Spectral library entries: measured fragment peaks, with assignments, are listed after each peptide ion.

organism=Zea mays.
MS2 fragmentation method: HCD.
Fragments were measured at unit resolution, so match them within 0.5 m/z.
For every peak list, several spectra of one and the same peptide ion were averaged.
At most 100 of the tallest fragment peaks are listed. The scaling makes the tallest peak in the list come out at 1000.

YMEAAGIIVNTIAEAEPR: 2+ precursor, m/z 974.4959
1525.0;124 (y15)
1454.9;120 (y14 13C)
1453.9;263 (y14)
1426.8;140
1383.9;204 (y13 13C)
1382.9;594 (y13)
1326.9;67 (y12 13C)
1325.9;174 (y12)
1263.7;265
1213.7;326 (y11 13C)
1212.7;1000 (y11)
1206.6;89
1195.7;92 (y11-NH3)
1100.6;214 (y10 13C)
1099.6;563 (y10)
1082.7;55 (y10-NH3)
1078.6;161
1053.9;57
1021.8;83
1001.6;117 (y9 13C)
1000.6;444 (y9)
890.6;79
886.6;136 (y8)
785.5;134 (y7)
779.6;82
736.4;117 (b7)
708.5;76 (a7)
686.6;78
674.5;63
673.4;58 (y6 13C)
672.5;154 (y6)
665.5;58
634.3;59
623.3;115 (b6)
615.5;70
605.4;59 (b6-H2O)
601.4;120 (y5)
595.4;60 (a6)
587.4;55
578.4;55
573.5;78
563.4;55
561.5;76
545.5;55
539.3;58
538.3;57 (a5)
523.4;55
521.4;67
496.3;59
495.3;116 (b4)
492.3;67
474.3;65
473.3;55 (y4 13C)
472.3;129 (y4)
450.2;59
442.4;55
440.3;55
424.3;153 (b3)
414.3;61
403.2;73
401.3;84 (y3)
376.3;101
367.2;57
361.3;59
360.2;112
332.2;133
329.3;59
313.2;73
311.2;64
300.3;57
295.2;153 (b2)
285.2;82
284.3;74
277.2;59 (b2-H2O)
272.2;464 (y2)
267.2;246 (a2)
261.2;111
258.2;54
255.2;74 (y2-NH3)
254.2;59 (y2-H2O)
249.1;57
247.2;110
245.2;60
242.2;63
235.2;56
219.2;321
213.2;55
201.2;75
200.2;59
187.1;56
185.2;75
183.2;56
175.1;158 (y1)
173.2;55
159.2;70
157.2;55 (y1-H2O)
147.2;63
136.0;340
130.2;58
129.3;113
Reliability: 99%